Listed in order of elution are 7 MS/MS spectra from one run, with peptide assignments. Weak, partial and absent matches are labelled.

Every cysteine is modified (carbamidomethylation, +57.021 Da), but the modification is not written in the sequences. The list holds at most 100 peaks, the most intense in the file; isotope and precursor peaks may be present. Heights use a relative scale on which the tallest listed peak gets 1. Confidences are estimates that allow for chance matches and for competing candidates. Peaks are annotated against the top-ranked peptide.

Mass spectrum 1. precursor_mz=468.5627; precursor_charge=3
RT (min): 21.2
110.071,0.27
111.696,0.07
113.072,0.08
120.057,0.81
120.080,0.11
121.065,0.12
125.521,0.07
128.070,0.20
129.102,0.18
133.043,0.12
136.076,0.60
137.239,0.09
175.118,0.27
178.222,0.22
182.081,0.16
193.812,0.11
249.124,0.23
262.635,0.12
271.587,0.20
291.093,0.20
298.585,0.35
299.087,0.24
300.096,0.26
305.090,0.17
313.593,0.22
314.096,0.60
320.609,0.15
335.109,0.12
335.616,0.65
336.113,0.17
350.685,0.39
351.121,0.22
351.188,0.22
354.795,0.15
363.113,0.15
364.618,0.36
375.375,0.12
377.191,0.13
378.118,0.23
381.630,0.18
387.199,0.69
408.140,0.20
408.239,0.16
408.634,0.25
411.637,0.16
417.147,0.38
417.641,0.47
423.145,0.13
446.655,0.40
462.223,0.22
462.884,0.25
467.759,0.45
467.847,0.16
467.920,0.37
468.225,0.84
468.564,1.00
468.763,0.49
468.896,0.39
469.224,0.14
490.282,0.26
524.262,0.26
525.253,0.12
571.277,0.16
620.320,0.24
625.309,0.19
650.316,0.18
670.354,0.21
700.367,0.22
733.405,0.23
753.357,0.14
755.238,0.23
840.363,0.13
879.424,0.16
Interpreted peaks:
- y1 +R, 175.118
- y3 +PD, 387.199
- y4 +H, 524.262
- y4++, 262.635
- y5 +T, 625.309
- y6 +Q, 753.357
- b3 +RGY, 377.191
- b4 +I, 490.282
- b5 +C, 650.316
- b7 +QT, 879.424
- p-H2O+++, 462.223
- imm. H, 110.071
- imm. C(cam), 133.043
- imm. Y, 136.076
Matches: {"RGYICQTHPDR selected as M+1": "high, 99%"}

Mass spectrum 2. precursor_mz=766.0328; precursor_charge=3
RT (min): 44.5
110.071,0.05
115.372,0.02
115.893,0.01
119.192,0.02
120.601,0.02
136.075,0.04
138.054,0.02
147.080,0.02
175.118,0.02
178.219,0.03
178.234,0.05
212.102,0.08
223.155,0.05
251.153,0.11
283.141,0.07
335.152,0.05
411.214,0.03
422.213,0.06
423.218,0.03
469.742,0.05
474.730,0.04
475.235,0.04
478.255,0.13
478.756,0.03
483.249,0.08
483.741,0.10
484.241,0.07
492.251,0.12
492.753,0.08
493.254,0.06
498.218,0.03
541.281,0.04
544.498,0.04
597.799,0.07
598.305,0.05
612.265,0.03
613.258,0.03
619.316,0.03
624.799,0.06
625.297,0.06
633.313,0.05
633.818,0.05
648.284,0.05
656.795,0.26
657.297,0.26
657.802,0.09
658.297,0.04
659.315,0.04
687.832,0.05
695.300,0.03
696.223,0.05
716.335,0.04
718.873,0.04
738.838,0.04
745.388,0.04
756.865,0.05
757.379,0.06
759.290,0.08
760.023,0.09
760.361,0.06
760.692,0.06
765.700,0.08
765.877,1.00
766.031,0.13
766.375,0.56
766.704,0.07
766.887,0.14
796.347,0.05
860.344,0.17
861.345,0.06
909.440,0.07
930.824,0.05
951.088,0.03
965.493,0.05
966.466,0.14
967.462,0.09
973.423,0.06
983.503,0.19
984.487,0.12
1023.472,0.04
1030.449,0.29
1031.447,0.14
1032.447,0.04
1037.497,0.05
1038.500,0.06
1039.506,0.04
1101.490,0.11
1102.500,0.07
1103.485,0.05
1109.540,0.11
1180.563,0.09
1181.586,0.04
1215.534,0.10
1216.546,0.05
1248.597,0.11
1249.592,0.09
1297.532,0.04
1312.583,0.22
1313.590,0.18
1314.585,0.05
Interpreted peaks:
- y1 +R, 175.118
- y2 +C, 335.152
- y3 +Y, 498.218
- y4 +N, 612.265
- y5 +M[Oxidation], 759.290
- y6 +T, 860.344
- y7 +L, 973.423
- y8 +G, 1030.449
- y9 +A, 1101.490
- y10 +N, 1215.534
- y11 +P, 1312.583
- y11++, 656.795
- b2 +HL, 251.153
- b8, 983.503
- b8++, 492.251
- b10++ +PN, 597.799
- b11++ +A, 633.313
- y5-CH4SO, 695.300
- y6-CH4SO, 796.347
- y11-NH3++, 648.284
- b8-H2O, 965.493
- b8-NH3, 966.466
- b8-H2O++, 483.249
- b8-NH3++, 483.741
- b11-NH3, 1248.597
- b11-NH3++, 624.799
- a2, 223.155
- p-NH3+++, 760.023
- p+++, 765.700
- int. PN, 212.102
- int. PNA, 283.141
- imm. H, 110.071
- imm. Y, 136.075
- b8-NH3++ iso1, 484.241
- b8++ iso1, 492.753
- b8++ iso2, 493.254
- b10++ iso1, 598.305
- b11-NH3++ iso1, 625.297
- b11++ iso1, 633.818
- y11++ iso1, 657.297
- y11++ iso2, 657.802
- p-NH3+++ iso1, 760.361
- p-NH3+++ iso2, 760.692
- p+++ iso1, 766.031
- y6 iso1, 861.345
- b8-NH3 iso1, 967.462
- y8 iso1, 1031.447
- y8 iso2, 1032.447
- y9 iso1, 1102.500
- y10 iso1, 1216.546
- b11-NH3 iso1, 1249.592
- y11 iso1, 1313.590
- y11 iso2, 1314.585
Matches: {"HLKTPENYPNAGLTM[Oxidation]NYCR selected as M+1": "high, 99%"}

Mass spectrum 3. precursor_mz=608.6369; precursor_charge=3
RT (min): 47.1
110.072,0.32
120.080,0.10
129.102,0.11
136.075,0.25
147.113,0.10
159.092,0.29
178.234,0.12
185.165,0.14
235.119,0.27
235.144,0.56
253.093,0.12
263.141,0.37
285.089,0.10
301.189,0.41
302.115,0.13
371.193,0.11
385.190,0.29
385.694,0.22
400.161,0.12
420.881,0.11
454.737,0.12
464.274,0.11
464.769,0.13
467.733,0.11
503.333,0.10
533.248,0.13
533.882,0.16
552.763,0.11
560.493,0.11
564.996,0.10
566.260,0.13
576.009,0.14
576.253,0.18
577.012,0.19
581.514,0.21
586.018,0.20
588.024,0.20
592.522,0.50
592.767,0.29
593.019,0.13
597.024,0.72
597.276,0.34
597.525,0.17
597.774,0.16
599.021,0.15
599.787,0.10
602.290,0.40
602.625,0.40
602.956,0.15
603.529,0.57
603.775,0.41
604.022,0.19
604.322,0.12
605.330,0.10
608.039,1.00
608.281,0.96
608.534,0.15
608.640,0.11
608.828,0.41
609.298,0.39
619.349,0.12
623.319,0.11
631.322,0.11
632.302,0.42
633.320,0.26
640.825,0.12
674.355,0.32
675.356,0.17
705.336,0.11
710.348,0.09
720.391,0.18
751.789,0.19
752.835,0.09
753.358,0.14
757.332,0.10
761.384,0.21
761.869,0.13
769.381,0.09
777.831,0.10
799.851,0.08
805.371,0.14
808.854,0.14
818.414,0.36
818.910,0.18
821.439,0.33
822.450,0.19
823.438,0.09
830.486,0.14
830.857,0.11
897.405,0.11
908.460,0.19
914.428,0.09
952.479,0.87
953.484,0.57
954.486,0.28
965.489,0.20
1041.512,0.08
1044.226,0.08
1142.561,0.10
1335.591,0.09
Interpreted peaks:
- y1 +K, 147.113
- y3 +PG, 301.189
- y6 +PFE, 674.355
- y8 +PH, 908.460
- y8++, 454.737
- y10 +PH, 1142.561
- y14++, 818.414
- b2 +WD, 302.115
- b7, 914.428
- y1-H2O, 129.102
- y11-H2O++, 631.322
- b7-NH3, 897.405
- b9-NH3++, 566.260
- b12-NH3++, 752.835
- p-NH3+++, 602.290
- imm. H, 110.072
- imm. F, 120.080
- imm. W, 159.092
- p-NH3+++ iso1, 602.625
- p-NH3+++ iso2, 602.956
- y6 iso1, 675.356
- y14++ iso1, 818.910
Matches: {"WDLQHPHPHPFEPGK selected as M+2": "high, 99%"}

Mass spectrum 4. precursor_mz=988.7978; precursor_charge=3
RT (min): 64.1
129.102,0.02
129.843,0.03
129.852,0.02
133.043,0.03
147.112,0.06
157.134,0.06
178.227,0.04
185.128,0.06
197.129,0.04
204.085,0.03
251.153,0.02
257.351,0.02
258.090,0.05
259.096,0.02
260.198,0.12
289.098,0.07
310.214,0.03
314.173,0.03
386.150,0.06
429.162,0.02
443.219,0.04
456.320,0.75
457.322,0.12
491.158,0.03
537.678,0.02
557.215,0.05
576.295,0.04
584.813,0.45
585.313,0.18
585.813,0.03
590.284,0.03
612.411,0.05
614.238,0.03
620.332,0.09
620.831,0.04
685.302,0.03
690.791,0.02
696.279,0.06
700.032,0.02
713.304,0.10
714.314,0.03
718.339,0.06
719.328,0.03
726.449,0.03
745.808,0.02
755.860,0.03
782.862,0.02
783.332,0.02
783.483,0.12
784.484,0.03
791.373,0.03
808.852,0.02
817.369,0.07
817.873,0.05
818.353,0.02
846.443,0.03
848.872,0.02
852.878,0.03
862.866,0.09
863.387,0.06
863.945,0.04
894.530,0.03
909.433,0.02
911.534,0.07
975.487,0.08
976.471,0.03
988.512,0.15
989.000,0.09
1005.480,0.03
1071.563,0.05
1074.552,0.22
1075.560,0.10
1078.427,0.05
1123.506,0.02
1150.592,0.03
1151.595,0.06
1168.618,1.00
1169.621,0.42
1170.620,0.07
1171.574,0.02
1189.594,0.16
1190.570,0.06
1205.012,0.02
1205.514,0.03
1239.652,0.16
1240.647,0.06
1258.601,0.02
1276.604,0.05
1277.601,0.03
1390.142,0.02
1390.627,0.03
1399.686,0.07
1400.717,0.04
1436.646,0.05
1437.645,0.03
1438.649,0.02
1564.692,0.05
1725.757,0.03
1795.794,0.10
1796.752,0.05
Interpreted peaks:
- y1 +K, 147.112
- y2 +L, 260.198
- y4 +PV, 456.320
- y6 +GV, 612.411
- y7 +N, 726.449
- y8 +G, 783.483
- y9 +Q, 911.534
- y10 +C, 1071.563
- y11 +P, 1168.618
- y11++, 584.813
- y12 +A, 1239.652
- y12++, 620.332
- y13 +C, 1399.686
- y20++, 1123.506
- y24++, 1390.142
- b2 +AL, 185.128
- b3 +E, 314.173
- b4 +E, 443.219
- b5 +F, 590.284
- b6 +Q, 718.339
- b7 +K, 846.443
- b8 +E, 975.487
- b9 +V, 1074.552
- b10 +D, 1189.594
- b11 +S, 1276.604
- b12 +C, 1436.646
- b13 +Q, 1564.692
- b13++, 782.862
- b14++ +C, 862.866
- b15 +A, 1795.794
- b21++, 1205.012
- y1-H2O, 129.102
- y11-NH3, 1151.595
- y11-NH3++, 576.295
- y14-NH3++, 755.860
- b10-H2O, 1171.574
- b11-H2O, 1258.601
- a2, 157.134
- int. VP, 197.129
- int. PC, 258.090
- int. EE, 259.096
- int. CQ, 289.098
- int. PVL, 310.214
- int. PCQ, 386.150
- int. DSCQ, 491.158
- int. PCQGN, 557.215
- int. PCQGNG, 614.238
- imm. C(cam), 133.043
- y4 iso1, 457.322
- y11++ iso1, 585.313
- y11++ iso2, 585.813
- y12++ iso1, 620.831
- y8 iso1, 784.484
- b9 iso1, 1075.560
- y11 iso1, 1169.621
- y11 iso2, 1170.620
- b21++ iso1, 1205.514
- y12 iso1, 1240.647
- b11 iso1, 1277.601
- b12 iso1, 1437.645
- b12 iso2, 1438.649
Matches: {"ALEEFQKEVDSCQCAPCQGNGVPVLK selected as M+1": "high, 99%"}

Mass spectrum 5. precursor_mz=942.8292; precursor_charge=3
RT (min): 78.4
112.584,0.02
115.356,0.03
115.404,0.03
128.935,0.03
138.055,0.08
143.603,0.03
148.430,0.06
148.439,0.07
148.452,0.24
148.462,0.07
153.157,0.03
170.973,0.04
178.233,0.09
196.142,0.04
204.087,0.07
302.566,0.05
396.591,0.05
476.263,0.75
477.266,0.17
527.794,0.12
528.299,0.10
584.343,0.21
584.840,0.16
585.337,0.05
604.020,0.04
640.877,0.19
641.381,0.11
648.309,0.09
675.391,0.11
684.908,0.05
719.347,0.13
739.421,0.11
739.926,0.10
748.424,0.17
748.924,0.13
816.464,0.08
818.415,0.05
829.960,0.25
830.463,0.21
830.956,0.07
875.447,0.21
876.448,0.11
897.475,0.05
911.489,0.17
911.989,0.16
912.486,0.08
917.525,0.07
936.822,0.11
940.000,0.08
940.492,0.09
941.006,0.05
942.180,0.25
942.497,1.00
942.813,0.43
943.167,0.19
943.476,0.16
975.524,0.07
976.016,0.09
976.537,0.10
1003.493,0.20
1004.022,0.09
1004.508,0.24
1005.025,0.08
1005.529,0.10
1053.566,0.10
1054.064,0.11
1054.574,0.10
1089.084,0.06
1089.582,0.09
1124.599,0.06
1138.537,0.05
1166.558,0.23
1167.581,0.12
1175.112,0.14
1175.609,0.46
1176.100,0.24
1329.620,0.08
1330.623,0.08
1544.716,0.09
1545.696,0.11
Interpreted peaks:
- y4, 476.263
- y6 +GD, 648.309
- y7 +A, 719.347
- y8 +V, 818.415
- y9 +G, 875.447
- y11 +GA, 1003.493
- y12 +Y, 1166.558
- y13 +Y, 1329.620
- y15 +SQ, 1544.716
- b9, 917.525
- b10++ +H, 527.794
- b11++ +L, 584.343
- b12++ +L, 640.877
- b14++ +SQ, 748.424
- b15++ +Y, 829.960
- b16++ +Y, 911.489
- b17++ +G, 940.000
- b18++ +A, 975.524
- b19++ +G, 1004.022
- b20++ +V, 1053.566
- b21++ +A, 1089.084
- b23++ +GD, 1175.112
- b13-H2O++, 675.391
- b14-H2O++, 739.421
- y4 iso1, 477.266
- b10++ iso1, 528.299
- b11++ iso1, 584.840
- b11++ iso2, 585.337
- b12++ iso1, 641.381
- b14-H2O++ iso1, 739.926
- b14++ iso1, 748.924
- b15++ iso1, 830.463
- y9 iso1, 876.448
- b16++ iso1, 911.989
- b16++ iso2, 912.486
- b20++ iso1, 1054.064
- b20++ iso2, 1054.574
- b21++ iso1, 1089.582
- b23++ iso1, 1175.609
- y13 iso1, 1330.623
Matches: {"TPAPRPPLSHLLSQYYGAGVAGDPGFR selected as M+2": "high, 99%"}

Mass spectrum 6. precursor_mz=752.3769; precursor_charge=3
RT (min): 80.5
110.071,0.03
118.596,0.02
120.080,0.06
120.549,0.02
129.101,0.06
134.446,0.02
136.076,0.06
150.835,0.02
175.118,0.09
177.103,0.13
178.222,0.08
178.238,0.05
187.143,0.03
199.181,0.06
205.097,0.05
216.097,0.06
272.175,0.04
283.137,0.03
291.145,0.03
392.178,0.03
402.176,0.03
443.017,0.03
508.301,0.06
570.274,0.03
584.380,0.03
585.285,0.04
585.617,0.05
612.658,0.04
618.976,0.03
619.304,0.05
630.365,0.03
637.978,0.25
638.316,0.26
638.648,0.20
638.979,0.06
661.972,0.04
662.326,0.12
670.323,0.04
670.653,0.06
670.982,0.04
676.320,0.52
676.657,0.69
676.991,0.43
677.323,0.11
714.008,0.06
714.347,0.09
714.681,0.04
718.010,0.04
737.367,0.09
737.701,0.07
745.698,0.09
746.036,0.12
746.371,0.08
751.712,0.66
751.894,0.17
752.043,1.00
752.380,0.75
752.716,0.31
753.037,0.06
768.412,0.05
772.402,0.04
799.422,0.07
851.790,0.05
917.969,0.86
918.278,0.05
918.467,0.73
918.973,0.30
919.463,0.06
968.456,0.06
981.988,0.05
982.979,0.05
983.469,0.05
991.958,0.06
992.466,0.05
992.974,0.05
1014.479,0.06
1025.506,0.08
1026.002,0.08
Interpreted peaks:
- y1 +R, 175.118
- y13++, 662.326
- y15++ +LV, 768.412
- y18++ +PSD, 917.969
- y19++ +Q, 981.988
- y20++ +S, 1025.506
- b2 +GF, 205.097
- b4-H2O, 402.176
- a2, 177.103
- imm. F, 120.080
- y18++ iso1, 918.467
- y18++ iso2, 918.973
- y20++ iso1, 1026.002
Matches: {"GFSQPSDLVGVFSCVGGAGTRR selected as M+1": "fairly high, 90%"}

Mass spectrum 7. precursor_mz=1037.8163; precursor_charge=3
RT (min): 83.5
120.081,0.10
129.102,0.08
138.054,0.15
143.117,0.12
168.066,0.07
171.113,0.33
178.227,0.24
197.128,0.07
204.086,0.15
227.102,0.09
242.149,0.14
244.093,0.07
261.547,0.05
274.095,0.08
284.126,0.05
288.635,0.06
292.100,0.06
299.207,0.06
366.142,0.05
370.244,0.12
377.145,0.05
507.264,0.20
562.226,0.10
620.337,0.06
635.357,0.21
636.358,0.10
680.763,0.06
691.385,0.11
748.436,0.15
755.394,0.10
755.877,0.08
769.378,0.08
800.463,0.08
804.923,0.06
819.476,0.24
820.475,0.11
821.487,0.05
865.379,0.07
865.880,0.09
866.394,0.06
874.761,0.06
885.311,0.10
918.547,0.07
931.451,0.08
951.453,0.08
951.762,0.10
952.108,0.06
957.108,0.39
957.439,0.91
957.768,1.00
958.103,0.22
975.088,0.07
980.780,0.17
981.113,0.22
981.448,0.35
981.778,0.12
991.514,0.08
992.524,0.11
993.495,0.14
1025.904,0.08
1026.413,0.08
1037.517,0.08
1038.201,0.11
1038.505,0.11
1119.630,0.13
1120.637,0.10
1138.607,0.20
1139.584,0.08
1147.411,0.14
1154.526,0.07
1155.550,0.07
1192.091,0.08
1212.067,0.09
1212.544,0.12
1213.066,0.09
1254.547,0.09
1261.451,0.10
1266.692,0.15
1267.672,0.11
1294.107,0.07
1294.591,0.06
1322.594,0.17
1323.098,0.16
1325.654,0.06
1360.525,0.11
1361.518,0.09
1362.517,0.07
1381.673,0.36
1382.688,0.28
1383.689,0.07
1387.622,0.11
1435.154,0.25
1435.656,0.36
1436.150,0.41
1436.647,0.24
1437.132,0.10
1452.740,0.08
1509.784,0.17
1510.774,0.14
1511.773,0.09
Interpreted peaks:
- y5, 635.357
- y6 +I, 748.436
- y7 +A, 819.476
- y8 +V, 918.547
- y10 +SN, 1119.630
- y11 +F, 1266.692
- y13 +GE, 1452.740
- y14 +G, 1509.784
- y14++, 755.394
- y15++ +V, 804.923
- y20++, 1154.526
- y21++ +D, 1212.067
- y25++, 1435.154
- y25+++, 957.108
- y26+++ +A, 980.780
- b2 +VA, 171.113
- b3 +A, 242.149
- y1-H2O, 129.102
- b6-H2O, 507.264
- a2, 143.117
- int. GGE, 244.093
- int. PEG, 284.126
- int. FDN, 377.145
- imm. F, 120.081
- y5 iso1, 636.358
- y7 iso1, 820.475
- y25+++ iso1, 957.439
- y25+++ iso2, 957.768
- y25+++ iso3, 958.103
- y26+++ iso1, 981.113
- y26+++ iso2, 981.448
- y26+++ iso3, 981.778
- y10 iso1, 1120.637
- y25++ iso1, 1435.656
- y25++ iso2, 1436.150
- y25++ iso3, 1436.647
Matches: {"VAAPEGYDCYFDNVGGEFSNVAITQMKK selected as M+1": "medium, 65%", "VAAPEGYDCYFDN[Deamidated]VGGEFSNVAITQMKK": "very low, 20%"}
The 1 Da shift has two readings: isotope or deamidation.

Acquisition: The protein sample was treated with trypsin for digestion. The instrument in this experiment was Orbitrap Fusion Lumos; ions were fragmented by HCD.